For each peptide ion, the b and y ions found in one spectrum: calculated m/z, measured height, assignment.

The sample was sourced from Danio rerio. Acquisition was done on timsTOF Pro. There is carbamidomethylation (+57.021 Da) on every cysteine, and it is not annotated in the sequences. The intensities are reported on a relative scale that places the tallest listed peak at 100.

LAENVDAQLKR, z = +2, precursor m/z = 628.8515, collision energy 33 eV
(303.214,70) y2
(314.171,50) b3
(416.298,59) y3
(428.214,46) b4
(527.282,24) b5
(544.357,60) y4
(615.394,84) y5
(642.309,25) b6
(713.346,19) b7
(730.421,100) y6
(829.489,43) y7
(841.405,17) b8
(943.532,20) y8
(954.489,42) b9
(1072.575,19) y9
(1143.612,17) y10

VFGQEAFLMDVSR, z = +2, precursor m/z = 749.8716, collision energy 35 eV
(175.119,15) y1
(247.144,11) b2
(262.151,21) y2
(304.166,18) b3
(361.219,8) y3
(432.224,18) b4
(476.246,88) y4
(561.267,55) b5
(607.287,100) y5
(632.304,14) b6
(720.371,80) y6
(779.372,22) b7
(867.439,94) y7
(892.456,8) b8
(938.476,100) y8
(1023.497,7) b9
(1067.519,45) y9
(1138.524,4) b10
(1195.578,8) y10
(1237.592,3) b11
(1252.599,30) y11
(1399.667,12) y12

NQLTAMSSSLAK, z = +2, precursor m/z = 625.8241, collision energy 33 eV
(218.150,27) y2
(243.109,60) b2
(331.234,75) y3
(356.193,57) b3
(418.266,67) y4
(457.241,50) b4
(505.298,100) y5
(528.278,9) b5
(592.330,70) y6
(723.371,30) y7
(746.350,24) b7
(794.408,42) y8
(895.455,97) y9
(1008.539,83) y10
(1136.598,25) y11

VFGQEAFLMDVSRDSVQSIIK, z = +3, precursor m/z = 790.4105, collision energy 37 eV
(247.144,72) b2
(432.224,50) b4
(460.313,74) y4
(561.267,41) b5
(588.372,34) y5
(616.354,62) y11^2
(632.304,69) b6
(673.867,34) y12^2
(739.388,51) y13^2
(779.372,50) b7
(795.930,15) y14^2
(869.464,72) y15^2
(889.499,32) y8
(904.982,100) y16^2
(969.504,34) y17^2
(1033.533,75) y18^2
(1055.517,60) b19^2
(1062.044,87) y19^2
(1135.578,66) y20^2

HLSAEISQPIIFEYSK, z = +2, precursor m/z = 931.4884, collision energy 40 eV
(234.145,55) y2
(251.150,45) b2
(338.182,20) b3
(397.208,64) y3
(409.219,53) b4
(526.251,42) y4
(538.262,45) b5
(651.346,100) b6
(673.319,47) y5
(738.378,64) b7
(786.403,30) y6
(866.437,32) b8
(899.487,12) y7
(996.540,41) y8
(1076.573,16) b10
(1124.599,55) y9
(1211.631,14) y10
(1453.757,61) y12

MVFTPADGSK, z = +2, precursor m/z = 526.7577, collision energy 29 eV
(231.116,7) b2
(291.166,56) y3
(378.185,40) b3
(406.193,65) y4
(477.230,26) y5
(479.232,9) b4
(574.283,100) y6
(576.285,26) b5
(675.331,34) y7
(822.399,80) y8
(906.403,7) b9
(921.468,65) y9